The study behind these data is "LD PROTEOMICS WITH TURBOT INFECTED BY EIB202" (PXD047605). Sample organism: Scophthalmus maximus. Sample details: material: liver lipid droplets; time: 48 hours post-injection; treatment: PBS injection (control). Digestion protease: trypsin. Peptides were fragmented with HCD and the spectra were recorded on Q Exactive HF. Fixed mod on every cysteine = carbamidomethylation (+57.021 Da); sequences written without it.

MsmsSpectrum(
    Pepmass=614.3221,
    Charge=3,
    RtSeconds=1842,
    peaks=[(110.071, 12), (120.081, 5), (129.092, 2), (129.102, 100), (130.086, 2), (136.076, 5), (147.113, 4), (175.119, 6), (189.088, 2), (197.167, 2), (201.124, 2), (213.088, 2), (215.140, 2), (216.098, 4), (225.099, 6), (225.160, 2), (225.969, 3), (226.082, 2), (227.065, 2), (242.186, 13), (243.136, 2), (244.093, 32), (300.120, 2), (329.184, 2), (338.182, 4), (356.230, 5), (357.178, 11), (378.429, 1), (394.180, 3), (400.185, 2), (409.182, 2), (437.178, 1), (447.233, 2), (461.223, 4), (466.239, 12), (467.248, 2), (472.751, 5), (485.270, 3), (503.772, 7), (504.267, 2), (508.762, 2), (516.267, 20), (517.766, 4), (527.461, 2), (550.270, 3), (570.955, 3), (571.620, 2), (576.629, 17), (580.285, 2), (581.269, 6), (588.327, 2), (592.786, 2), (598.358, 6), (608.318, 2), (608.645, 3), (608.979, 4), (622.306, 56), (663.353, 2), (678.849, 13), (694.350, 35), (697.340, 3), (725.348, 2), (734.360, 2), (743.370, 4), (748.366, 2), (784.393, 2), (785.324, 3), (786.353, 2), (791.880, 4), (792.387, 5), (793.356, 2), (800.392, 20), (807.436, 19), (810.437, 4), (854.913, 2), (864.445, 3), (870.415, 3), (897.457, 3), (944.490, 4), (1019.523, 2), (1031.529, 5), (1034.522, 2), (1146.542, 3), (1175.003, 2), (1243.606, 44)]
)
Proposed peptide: LKNEIPDSHILDQYR, secure
Bond coverage: 14 of 14
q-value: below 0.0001
Neutral mass: 1839.944 Da
Ions assigned:
622.306  y10++
1243.606  y10
694.350  y5
244.093  int. NE
800.392  y13++
516.267  y8++
807.436  y6
576.629  y14+++
678.849  y11++
242.186  b2
110.071  immonium H
466.239  y3
357.178  int. NEI
225.099  int. SH
581.269  y4
598.358  b5
175.119  y1
1031.529  y8
792.387  y13-NH3++ iso1
472.751  y7++
356.230  b3
136.076  immonium Y
216.098  int. NE-CO
944.490  y7
743.370  y12++
338.182  y2
608.979  precursor-NH3+++ iso1
517.766  b9++
810.437  b7
791.880  y13-NH3++
1146.542  y9
485.270  b4
897.457  b8
864.445  y14++
608.645  precursor-NH3+++
734.360  y12-H2O++
226.082  int. NE-H2O
1034.522  b9
608.318  precursor-H2O+++
300.120  int. PDS
508.762  b9-H2O++
213.088  int. PD
225.160  b2-NH3
243.136  b4++
437.178  int. PDSH